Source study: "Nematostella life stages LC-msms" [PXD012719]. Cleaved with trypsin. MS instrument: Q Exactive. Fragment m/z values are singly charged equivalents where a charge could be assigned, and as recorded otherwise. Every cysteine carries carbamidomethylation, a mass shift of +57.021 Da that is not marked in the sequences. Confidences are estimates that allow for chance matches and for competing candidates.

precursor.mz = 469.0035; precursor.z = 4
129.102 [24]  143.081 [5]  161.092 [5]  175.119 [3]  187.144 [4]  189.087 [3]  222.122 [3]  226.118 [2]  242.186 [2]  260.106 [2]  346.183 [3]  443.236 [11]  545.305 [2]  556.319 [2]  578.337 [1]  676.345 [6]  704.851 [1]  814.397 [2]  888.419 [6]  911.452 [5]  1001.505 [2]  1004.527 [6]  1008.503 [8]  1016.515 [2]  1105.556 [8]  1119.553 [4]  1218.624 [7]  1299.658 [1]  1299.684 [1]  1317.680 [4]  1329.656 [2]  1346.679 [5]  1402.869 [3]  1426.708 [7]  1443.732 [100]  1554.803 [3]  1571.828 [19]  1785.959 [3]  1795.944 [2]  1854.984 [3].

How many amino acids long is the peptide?
16 residues long.

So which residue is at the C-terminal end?
Arginine (R).

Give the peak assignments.
175.119  y1
346.183  y3
443.236  y4
222.122  y4^2
556.319  y5
1004.527  y8
1119.553  y9
1218.624  y10
1346.679  y11
1443.732  y12
1571.828  y13
1785.959  y15
189.087  b2
1317.680  b11
1329.656  y11-17
1426.708  y12-17
1554.803  y13-17
1299.658  b11-18
161.092  a2
226.118  PQ internal
242.186  IK internal

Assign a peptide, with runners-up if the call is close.
  STIKPQVDRYELPNGR	high, 99%

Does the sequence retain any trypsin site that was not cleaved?
The count is 1, after R9.